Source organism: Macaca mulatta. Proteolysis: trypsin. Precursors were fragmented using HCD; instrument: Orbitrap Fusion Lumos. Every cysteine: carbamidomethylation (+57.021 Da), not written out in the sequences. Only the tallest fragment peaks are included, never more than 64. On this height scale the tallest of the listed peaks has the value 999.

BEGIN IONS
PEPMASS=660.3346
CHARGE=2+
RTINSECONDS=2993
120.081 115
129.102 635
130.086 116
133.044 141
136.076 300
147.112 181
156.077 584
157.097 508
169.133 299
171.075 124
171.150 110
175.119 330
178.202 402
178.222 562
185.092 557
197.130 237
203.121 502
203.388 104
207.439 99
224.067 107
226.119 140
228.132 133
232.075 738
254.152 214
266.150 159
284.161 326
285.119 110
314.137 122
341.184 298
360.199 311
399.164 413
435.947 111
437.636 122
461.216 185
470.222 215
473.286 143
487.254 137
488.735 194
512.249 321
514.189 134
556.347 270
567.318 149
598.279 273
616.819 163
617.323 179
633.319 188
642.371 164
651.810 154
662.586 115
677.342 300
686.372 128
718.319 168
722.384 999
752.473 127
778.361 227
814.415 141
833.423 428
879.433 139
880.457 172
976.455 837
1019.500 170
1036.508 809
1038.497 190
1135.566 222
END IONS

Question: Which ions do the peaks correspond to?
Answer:
mz,ion
156.077,y1
285.119,y2
399.164,y3
512.249,y4
722.384,y6
1036.508,y9
1135.566,y10
616.819,y11++
185.092,b2
284.161,b3
341.184,b4
470.222,b5
598.279,b6
833.423,y7-NH3
1019.500,y9-NH3
266.150,b3-H2O
157.097,a2
651.810,precursor-NH3++
254.152,int. PVG
567.318,int. PILNE
617.323,y11++ isotope

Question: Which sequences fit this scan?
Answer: SPVGEQPILNEH (very strong)

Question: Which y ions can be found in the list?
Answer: y1, y2, y3, y4, y6, y9, y10 and y11.

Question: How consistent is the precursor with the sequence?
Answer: m/z calculated: 660.3331. Resulting error: +2.2 ppm.

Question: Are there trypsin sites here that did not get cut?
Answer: No, none.

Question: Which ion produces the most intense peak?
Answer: The peak at m/z 722.384 is the ion y6, which here means the last 6 residues (PILNEH), charge 1+.